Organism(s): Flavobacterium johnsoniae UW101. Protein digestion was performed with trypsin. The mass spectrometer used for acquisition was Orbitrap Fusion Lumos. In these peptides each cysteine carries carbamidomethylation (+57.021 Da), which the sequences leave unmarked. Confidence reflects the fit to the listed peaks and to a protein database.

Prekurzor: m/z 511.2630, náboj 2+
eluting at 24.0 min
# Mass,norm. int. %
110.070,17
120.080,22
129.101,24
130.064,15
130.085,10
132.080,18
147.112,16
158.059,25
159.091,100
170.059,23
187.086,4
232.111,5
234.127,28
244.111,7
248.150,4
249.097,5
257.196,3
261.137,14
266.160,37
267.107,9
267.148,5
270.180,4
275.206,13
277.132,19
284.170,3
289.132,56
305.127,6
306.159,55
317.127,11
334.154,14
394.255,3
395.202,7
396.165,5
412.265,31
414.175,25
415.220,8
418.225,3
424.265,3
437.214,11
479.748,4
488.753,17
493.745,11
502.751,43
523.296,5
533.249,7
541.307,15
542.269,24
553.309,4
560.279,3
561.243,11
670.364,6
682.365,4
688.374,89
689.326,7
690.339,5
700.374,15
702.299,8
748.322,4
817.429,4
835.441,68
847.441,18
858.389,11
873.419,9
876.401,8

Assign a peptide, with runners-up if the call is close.
WFFEHKK
Confidence in the match: 0.99

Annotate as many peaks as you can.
[(147.112, "y1"), (275.206, "y2"), (412.265, "y3"), (541.307, "y4"), (688.374, "y5"), (835.441, "y6"), (418.225, "y6++"), (334.154, "b2"), (129.101, "y1-H2O"), (130.085, "y1-NH3"), (257.196, "y2-H2O"), (394.255, "y3-H2O"), (523.296, "y4-H2O"), (670.364, "y5-H2O"), (817.429, "y6-H2O"), (858.389, "b6-NH3"), (306.159, "a2"), (502.751, "prec-NH3++"), (249.097, "internal EH-H2O"), (266.160, "internal HK"), (267.107, "internal EH"), (395.202, "internal EHK"), (396.165, "internal FEH-H2O"), (414.175, "internal FEH"), (542.269, "internal FEHK"), (561.243, "internal FFEH"), (110.070, "H immonium"), (120.080, "F immonium"), (159.091, "W immonium")]

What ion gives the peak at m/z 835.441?
The ion y6 accounts for m/z 835.441: the last 6 residues (FFEHKK), charge 1+.

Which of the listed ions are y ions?
y1, y2, y3, y4, y5 and y6.

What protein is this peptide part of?
Ribonuclease, Rne/Rng family (Fjoh_1532, A5FJP9), residues 510 to 516.